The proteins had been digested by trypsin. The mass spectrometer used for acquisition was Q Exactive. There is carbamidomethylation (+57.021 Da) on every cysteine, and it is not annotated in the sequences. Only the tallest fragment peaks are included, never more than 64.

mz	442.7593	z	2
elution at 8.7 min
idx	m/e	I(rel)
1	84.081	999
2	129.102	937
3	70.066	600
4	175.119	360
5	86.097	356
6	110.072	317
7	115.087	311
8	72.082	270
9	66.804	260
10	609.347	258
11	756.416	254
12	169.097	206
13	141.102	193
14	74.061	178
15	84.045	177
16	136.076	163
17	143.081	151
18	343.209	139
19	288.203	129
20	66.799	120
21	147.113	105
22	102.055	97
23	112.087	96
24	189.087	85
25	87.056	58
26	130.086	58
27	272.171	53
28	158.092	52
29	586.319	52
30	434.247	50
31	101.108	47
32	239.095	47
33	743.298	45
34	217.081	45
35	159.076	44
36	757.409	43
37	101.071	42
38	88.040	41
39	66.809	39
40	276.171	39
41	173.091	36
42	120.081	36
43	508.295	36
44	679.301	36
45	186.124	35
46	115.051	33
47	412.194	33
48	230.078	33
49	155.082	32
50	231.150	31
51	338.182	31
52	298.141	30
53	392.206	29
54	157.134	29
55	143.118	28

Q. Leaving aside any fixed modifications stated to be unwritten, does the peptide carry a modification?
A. Modifications to report: none.

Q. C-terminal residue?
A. Arginine [R].

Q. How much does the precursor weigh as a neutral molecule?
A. Result 883.504 Da; calc: (m/z − 1.00728) × 2.

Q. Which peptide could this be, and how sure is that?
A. KFTVHPR
Probability correct: 99%

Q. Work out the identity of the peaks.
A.
70.07	imm P
72.08	imm V
74.06	imm T
84.08	imm K-NH3
101.11	a1
110.07	imm H
112.09	imm R-NH3
120.08	imm F
158.09	y1-NH3
175.12	y1
272.17	y2
276.17	b2
338.18	internal TVH
392.21	y3-NH3
434.25	prec-NH3++
508.30	y4
609.35	y5
756.42	y6

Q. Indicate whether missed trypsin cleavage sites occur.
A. 1, after K1.

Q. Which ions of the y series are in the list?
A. y1, y2, y4, y5 and y6.